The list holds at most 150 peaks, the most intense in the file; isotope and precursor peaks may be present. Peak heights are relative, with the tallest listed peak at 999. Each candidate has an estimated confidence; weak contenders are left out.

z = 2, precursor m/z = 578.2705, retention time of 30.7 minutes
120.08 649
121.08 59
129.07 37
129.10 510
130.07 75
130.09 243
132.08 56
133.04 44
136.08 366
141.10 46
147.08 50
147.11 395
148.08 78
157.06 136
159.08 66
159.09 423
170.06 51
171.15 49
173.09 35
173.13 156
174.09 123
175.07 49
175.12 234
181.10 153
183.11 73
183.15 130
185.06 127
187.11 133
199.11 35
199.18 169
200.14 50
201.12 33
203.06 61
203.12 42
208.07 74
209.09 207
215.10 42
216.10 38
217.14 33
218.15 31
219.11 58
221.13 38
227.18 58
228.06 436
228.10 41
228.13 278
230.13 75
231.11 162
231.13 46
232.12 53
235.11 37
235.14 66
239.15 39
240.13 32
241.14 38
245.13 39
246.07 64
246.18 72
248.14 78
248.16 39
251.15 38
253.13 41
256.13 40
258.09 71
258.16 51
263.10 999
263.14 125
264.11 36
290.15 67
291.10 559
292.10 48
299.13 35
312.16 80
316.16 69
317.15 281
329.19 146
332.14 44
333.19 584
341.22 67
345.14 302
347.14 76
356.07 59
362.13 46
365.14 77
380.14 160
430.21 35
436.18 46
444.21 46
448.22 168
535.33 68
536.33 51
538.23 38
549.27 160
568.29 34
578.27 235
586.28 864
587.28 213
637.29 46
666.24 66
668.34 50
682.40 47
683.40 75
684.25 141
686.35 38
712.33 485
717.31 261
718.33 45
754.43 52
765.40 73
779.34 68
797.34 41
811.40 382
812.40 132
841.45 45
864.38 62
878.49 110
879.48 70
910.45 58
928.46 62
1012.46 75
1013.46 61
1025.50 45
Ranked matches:
  [+43.0058]-SDVVYTDWK	90%
Modified residues: carbamylation on the N-terminus
Chemical formula: C52H74N12O18
Intensity explained: 35%
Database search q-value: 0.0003
Observed mass: 1154.526 Da
Fragment assignments: 147.11 y1; 333.19 y2; 448.22 y3; 549.27 y4; 712.33 y5; 811.40 y6; 1025.50 y8; 246.07 b2; 345.14 b3; 444.21 b4; 129.10 y1-H2O; 130.09 y1-NH3; 316.16 y2-NH3; 430.21 y3-H2O; 228.06 b2-H2O; 317.15 a3; 578.27 p^2+; 362.13 internal YTD-H2O; 380.14 internal YTD; 136.08 imm Y; 159.09 imm W; 812.40 y6 13C

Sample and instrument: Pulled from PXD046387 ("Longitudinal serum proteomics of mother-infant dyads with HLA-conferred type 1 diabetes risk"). Taxonomy: Homo sapiens. The sample: material: serum; clinical group: HLA-conferred type 1 diabetes risk. Peptides were produced with trypsin as the protease. Data were collected with HCD fragmentation on Q Exactive HF.